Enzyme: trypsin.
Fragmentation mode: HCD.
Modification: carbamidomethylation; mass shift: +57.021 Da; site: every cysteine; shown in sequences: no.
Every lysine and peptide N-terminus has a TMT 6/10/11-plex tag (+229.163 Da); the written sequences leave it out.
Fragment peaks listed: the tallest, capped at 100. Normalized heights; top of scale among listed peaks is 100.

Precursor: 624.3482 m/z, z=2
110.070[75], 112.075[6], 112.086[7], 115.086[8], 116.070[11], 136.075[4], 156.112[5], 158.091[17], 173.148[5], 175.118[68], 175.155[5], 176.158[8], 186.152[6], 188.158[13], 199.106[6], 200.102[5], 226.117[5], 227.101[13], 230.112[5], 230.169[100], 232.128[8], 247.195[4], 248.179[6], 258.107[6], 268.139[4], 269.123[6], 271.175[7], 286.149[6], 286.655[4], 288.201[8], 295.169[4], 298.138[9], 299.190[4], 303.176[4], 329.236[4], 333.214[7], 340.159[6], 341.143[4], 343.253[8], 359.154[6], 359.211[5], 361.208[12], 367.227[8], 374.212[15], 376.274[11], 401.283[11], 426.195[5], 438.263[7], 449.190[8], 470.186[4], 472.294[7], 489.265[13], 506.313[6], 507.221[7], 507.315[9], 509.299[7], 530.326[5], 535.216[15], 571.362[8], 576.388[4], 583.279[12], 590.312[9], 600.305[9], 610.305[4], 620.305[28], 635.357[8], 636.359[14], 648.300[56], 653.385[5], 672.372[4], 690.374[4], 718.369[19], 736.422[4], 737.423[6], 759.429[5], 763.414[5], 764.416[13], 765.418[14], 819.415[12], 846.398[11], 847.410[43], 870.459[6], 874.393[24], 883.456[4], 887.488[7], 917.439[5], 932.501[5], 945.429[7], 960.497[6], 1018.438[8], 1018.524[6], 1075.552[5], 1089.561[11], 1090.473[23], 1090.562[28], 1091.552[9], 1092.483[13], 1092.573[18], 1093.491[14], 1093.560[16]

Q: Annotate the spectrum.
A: 230.169 tag ion; 175.118 y1; 847.410 b5; 718.369 b4; 158.091 y1-NH3; 489.265 b2; 361.208 b1; 819.415 a5; 401.283 y3; 590.312 b3; 288.201 y2; 271.175 y2-NH3; 112.086 immonium R-NH3; 887.488 y7; 333.214 a1; 960.497 b6; 359.154 internal TQE; 870.459 y7-NH3; 932.501 a6; 759.429 y6; 530.326 y4; 341.143 internal TQE-H2O; 690.374 a4

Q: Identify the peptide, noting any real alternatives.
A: MQTQEILR
ID confidence: 99%
Alternative assignments: none found